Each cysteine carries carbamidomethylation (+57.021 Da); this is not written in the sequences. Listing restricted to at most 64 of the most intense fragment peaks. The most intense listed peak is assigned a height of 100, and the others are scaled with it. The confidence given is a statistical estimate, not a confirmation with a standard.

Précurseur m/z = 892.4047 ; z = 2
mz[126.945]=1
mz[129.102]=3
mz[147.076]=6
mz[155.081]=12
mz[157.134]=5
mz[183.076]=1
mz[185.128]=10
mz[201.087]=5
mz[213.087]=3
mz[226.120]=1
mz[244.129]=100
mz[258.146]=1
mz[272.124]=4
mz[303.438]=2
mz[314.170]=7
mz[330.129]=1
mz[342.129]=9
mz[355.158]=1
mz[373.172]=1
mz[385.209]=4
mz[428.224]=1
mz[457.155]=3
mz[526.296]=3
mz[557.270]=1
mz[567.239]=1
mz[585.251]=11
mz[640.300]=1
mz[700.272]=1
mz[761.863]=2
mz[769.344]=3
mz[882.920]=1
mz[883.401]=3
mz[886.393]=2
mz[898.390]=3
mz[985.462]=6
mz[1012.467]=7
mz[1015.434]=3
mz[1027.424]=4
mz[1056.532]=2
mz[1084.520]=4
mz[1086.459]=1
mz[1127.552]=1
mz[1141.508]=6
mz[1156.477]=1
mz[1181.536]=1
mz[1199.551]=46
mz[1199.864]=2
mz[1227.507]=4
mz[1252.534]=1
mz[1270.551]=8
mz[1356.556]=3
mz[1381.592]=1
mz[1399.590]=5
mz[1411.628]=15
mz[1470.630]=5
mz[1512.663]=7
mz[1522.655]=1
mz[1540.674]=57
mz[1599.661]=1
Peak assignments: 147.076 y2 +GA | 244.129 y3 +P | 373.172 y4 +E | 585.251 y6 +PD | 700.272 y7 +D | 1012.467 y10 +GRV | 1141.508 y11 +E | 1270.551 y12 +E | 1399.590 y13 +E | 1470.630 y14 +A | 1599.661 y15 +E | 185.128 b2 +LA | 314.170 b3 +E | 385.209 b4 +A | 985.462 b9 | 1084.520 b10 +V | 1199.551 b11 +D | 1411.628 b13 +PD | 1540.674 b14 +E | 226.120 y3-18 | 355.158 y4-18 | 567.239 y6-18 | 1252.534 y12-18 | 1381.592 y13-18 | 1181.536 b11-18 | 1522.655 b14-18 | 157.134 a2 | 1056.532 a10 | 883.401 p-18^2 | 155.081 int. PG | 183.076 int. AE-18 | 201.087 int. AE | 213.087 int. DP | 272.124 int. AEA | 330.129 int. EAE | 342.129 int. PDE | 428.224 int. GRVD | 457.155 int. DPDE
Peptide matches:
1) LAEAEEEGRVDPDEPGA | very strong
Mods: none; Formula: C73H114N20O32; Precursor mass error: +2.3 ppm; Intensity explained: 88%; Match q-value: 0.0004; Precursor neutral mass: 1782.795 Da; Residues the ladder does not order: L1-A2, G8-R9, P12-D13, G16-A17

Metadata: The protein sample was treated with trypsin for digestion. Ion dissociation was performed by HCD.